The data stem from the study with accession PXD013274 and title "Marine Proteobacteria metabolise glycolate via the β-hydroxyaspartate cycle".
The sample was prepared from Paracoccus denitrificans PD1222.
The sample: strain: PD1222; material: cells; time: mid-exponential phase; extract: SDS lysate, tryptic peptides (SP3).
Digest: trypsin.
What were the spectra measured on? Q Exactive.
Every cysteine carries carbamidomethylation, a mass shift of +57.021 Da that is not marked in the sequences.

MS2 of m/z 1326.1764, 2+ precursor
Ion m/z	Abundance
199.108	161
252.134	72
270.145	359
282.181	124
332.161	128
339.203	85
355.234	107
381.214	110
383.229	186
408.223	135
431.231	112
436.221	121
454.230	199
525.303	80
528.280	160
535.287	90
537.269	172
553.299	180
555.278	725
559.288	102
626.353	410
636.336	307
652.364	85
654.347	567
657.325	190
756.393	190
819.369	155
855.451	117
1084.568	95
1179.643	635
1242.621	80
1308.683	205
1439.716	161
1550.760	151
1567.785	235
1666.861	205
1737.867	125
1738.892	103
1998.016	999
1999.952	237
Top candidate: TPALGDVPYAVQMEPNLVVEFYAK, probability 99%
Modifications: none
Calculated mass: 2650.3353 Da
Precursor mass error: +1.1 ppm
Bond coverage: 14 of 23
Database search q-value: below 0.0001
Protein: Small ribosomal subunit protein uS4 (rpsD, A1BA23)
Protein positions: 182-205
Protein's organism: Paracoccus denitrificans
Order taken from the database: T1-P2, G5-D6, P8-A10, P15-V18, Y22-K24
Peak identities:
m/z 1998.016: y17
m/z 555.278: b6
m/z 1179.643: y10
m/z 654.347: b7
m/z 626.353: a7
m/z 270.145: b3
m/z 636.336: b7-H2O
m/z 1567.785: y13
m/z 1666.861: y14
m/z 1308.683: y11
m/z 454.230: internal EPNL
m/z 756.393: y6
m/z 657.325: y5
m/z 383.229: b4
m/z 553.299: internal PALGDV
m/z 537.269: b6-H2O
m/z 1439.716: y12
m/z 199.108: b2
m/z 528.280: y4
m/z 1550.760: y13-NH3
m/z 332.161: internal PYA
m/z 282.181: internal PAL
m/z 431.231: internal VPYA
m/z 381.214: y3
m/z 355.234: a4
m/z 559.288: internal PYAVQ
m/z 1084.568: b11
m/z 652.364: internal PNLVVE
m/z 339.203: internal PALG
m/z 252.134: b3-H2O